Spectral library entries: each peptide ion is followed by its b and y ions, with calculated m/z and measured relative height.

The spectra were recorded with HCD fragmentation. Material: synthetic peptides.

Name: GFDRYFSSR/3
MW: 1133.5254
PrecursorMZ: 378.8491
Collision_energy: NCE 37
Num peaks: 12
175.119 77 y1
205.097 9 b2
262.151 24 y2
320.124 2 b3
349.183 100 y3
408.212 78 y6²⁺
465.725 77 y7²⁺
476.225 22 b4
496.251 54 y4
539.259 3 y8²⁺
639.289 3 b5
659.315 42 y5

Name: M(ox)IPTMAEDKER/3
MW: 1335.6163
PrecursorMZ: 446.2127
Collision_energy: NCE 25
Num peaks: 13
175.119 2 y1
261.127 7 b2
274.145 2 y4²⁺
432.257 3 y3
439.705 4 y7²⁺
490.229 7 y8²⁺
538.756 100 y9²⁺
547.283 3 y4
595.298 2 y10²⁺
676.326 3 y5
747.363 5 y6
878.404 7 y7
979.451 3 y8

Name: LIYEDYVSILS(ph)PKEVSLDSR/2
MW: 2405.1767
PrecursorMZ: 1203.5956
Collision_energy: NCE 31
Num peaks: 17
175.119 13 y1
227.175 15 b2
262.151 79 y2
377.178 11 y3
390.239 17 b3
577.294 23 y5
634.308 29 b5
676.362 21 y6
755.879 17 y13²⁺
797.372 32 b6
805.405 19 y7
886.945 11 y15²⁺
896.440 29 b7
1030.553 100 y9
1197.551 14 y10
1310.635 19 y11
1510.751 19 y13

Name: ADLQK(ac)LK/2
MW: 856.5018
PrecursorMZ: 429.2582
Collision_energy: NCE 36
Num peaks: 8
147.113 40 y1
187.071 39 b2
260.197 34 y2
300.155 2 b3
430.302 100 y3
558.361 48 y4
671.445 42 y5
786.472 19 y6

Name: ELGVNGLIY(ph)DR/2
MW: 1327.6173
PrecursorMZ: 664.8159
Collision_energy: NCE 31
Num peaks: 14
175.119 18 y1
243.134 18 b2
290.146 7 y2
300.155 30 b3
380.175 1 y5²⁺
399.224 5 b4
465.708 3 y7²⁺
533.176 53 y3
646.260 77 y4
759.344 23 y5
816.365 77 y6
930.408 100 y7
1029.476 9 y8
1086.498 41 y9

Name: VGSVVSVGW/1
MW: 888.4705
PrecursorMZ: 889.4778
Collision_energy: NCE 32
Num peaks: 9
157.097 7 b2
205.097 15 y1
244.129 36 b3
262.119 52 y2
343.198 100 b4
361.187 12 y3
442.266 18 b5
448.219 6 y4
529.298 17 b6

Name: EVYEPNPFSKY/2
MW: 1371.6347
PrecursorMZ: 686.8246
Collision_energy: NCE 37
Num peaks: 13
182.081 6 y1
229.118 49 b2
310.176 21 y2
321.168 3 y5²⁺
392.182 9 b3
397.208 29 y3
426.716 7 y7²⁺
544.277 9 y4
641.329 100 y5
755.372 12 y6
852.425 64 y7
981.468 5 y8
1144.531 10 y9

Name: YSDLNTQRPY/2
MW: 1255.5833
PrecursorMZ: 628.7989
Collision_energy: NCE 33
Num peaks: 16
182.081 2 y1
251.103 18 b2
279.134 28 y2
366.130 51 b3
435.235 19 y3
479.214 3 b4
563.294 25 y4
593.257 2 b5
664.341 50 y5
694.304 2 b6
778.384 100 y6
891.468 42 y7
978.464 11 b8
1006.495 63 y8
1075.517 7 b9
1093.527 51 y9

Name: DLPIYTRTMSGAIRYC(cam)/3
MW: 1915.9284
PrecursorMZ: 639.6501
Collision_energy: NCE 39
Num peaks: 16
179.048 14 y1
229.118 7 b2
326.171 4 b3
342.112 8 y2
498.213 4 y3
607.792 4 y10²⁺
611.297 4 y4
658.316 13 y11²⁺
682.334 3 y5
739.356 8 y6
739.848 100 y12²⁺
796.390 54 y13²⁺
826.388 12 y7
844.916 34 y14²⁺
957.428 6 y8
1058.476 8 y9

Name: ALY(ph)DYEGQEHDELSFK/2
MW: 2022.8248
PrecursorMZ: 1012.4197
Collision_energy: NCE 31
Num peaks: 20
147.113 26 y1
185.128 32 b2
294.181 41 y2
381.213 43 y3
428.158 49 b3
494.297 21 y4
543.185 76 b4
623.340 21 y5
706.248 9 b5
738.367 23 y6
798.844 9 y13²⁺
835.291 8 b6
875.426 42 y7
920.359 52 y14²⁺
976.901 26 y15²⁺
1004.468 36 y8
1189.548 100 y10
1286.473 8 b10
1318.591 50 y11
1401.500 7 b11

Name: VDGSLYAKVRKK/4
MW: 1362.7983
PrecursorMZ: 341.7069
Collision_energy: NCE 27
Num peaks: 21
147.113 8 y1
215.103 7 b2
272.124 2 b3
275.208 1 y2
298.196 2 y7³⁺
329.740 11 y5²⁺
335.890 5 y8³⁺
359.156 3 b4
364.901 5 y9³⁺
365.258 35 y6²⁺
383.908 8 y10³⁺
422.251 10 y11³⁺
431.309 5 y3
446.790 100 y7²⁺
503.332 59 y8²⁺
530.377 22 y4
546.848 48 y9²⁺
575.359 34 y10²⁺
658.472 17 y5
729.509 22 y6
892.573 9 y7

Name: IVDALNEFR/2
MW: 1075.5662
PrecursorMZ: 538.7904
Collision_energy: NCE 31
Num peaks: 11
175.119 4 y1
213.160 15 b2
322.187 7 y2
328.187 8 b3
399.224 3 b4
451.230 2 y3
565.273 14 y4
678.357 12 y5
749.394 22 y6
864.421 100 y7
963.489 18 y8